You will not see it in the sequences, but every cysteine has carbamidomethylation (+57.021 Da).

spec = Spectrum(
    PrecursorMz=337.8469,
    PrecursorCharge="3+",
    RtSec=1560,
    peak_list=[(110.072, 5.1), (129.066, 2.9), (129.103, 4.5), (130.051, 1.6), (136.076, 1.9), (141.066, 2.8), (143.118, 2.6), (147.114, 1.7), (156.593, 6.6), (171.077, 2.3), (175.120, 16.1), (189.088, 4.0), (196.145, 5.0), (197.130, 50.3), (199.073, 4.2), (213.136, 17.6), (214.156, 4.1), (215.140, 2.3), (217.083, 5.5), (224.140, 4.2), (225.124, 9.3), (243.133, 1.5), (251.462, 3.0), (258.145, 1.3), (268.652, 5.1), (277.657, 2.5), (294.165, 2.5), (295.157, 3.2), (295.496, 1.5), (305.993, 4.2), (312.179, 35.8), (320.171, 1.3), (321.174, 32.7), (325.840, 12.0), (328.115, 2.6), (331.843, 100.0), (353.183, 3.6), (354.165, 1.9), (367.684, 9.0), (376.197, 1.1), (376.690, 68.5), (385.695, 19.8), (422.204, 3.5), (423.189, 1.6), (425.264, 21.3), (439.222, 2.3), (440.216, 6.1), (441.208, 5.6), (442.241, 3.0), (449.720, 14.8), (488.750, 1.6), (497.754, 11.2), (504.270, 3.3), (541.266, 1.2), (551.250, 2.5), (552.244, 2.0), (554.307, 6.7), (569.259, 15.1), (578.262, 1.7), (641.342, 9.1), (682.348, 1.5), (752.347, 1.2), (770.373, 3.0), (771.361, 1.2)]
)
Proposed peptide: QLESQ(+0.98)LHR - firm
Chemical formula: C42H70N14O15
Cleavages seen: 7 of 7
Order taken from the database: none
Explained peaks: immonium H = 110.072, y2++ = 156.593, y1 = 175.120, internal-ES-CO = 189.088, internal-ES-H2O = 199.073, y3++ = 213.136, a2 = 214.156, internal-ES = 217.083, b2-H2O = 224.140, b2-NH3 = 225.124, y4++ = 277.657, y2 = 312.179, y5++ = 321.174, precursor-H2O+++ = 331.843, b3-H2O = 353.183, b3-NH3 = 354.165, y6-H2O++ = 376.690, y6++ = 385.695, y3 = 425.264, b4-H2O = 440.216, y7++ = 442.241, y4 = 554.307, b5-H2O = 569.259, y5 = 641.342, b6-H2O = 682.348

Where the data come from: The origin of the sample is Homo sapiens. Proteins were subjected to digestion with trypsin. Fragmentation technique: HCD.